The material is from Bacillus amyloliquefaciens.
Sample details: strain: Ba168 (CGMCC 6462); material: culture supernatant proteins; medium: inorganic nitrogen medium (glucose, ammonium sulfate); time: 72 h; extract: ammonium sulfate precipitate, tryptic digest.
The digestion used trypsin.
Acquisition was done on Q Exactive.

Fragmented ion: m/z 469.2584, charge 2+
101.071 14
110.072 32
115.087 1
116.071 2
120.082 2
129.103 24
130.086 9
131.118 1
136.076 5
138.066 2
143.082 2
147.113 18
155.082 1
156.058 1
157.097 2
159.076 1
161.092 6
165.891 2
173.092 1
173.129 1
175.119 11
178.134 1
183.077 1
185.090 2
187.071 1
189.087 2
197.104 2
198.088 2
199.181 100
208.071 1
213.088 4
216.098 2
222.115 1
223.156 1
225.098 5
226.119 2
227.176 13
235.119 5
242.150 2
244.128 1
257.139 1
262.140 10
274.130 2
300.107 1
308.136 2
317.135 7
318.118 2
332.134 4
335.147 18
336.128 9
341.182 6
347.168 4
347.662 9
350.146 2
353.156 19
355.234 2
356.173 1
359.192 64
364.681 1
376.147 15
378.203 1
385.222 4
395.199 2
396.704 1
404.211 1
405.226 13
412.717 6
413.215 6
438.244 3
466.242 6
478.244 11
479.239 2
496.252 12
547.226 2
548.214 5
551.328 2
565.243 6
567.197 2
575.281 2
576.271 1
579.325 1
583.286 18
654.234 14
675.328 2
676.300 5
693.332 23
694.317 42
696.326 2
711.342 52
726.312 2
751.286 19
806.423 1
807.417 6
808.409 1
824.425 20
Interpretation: LIQSHPDK (99%)
Monoisotopic mass: 936.5029 Da | Error: -0.7 ppm | Matched intensity: 74% | Cleavages seen: 7 of 7 | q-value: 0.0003 | Taxon: Bacillus amyloliquefaciens | Order taken from the database: none
Interpreted peaks:
- 101.071: imm Q
- 110.072: imm H
- 129.103: y1-H2O
- 130.086: y1-NH3
- 147.113: y1
- 185.090: internal PD-CO
- 197.104: internal SH-CO
- 198.088: internal QS-H2O
- 199.181: a2
- 213.088: internal PD
- 216.098: internal QS
- 225.098: internal SH
- 227.176: b2
- 235.119: internal HP
- 242.150: internal IQ
- 244.128: y2-H2O
- 262.140: y2
- 335.147: internal QSH-H2O
- 341.182: y3-H2O
- 347.168: y6-H2O++
- 347.662: y6-NH3++
- 350.146: internal HPD
- 353.156: internal QSH
- 355.234: b3
- 356.173: y6++
- 359.192: y3
- 412.717: y7++
- 413.215: y7++ isotope
- 466.242: internal IQSH
- 478.244: y4-H2O
- 496.252: y4
- 551.328: a5
- 579.325: b5
- 583.286: y5
- 693.332: y6-H2O
- 694.317: y6-NH3
- 711.342: y6
- 806.423: y7-H2O
- 824.425: y7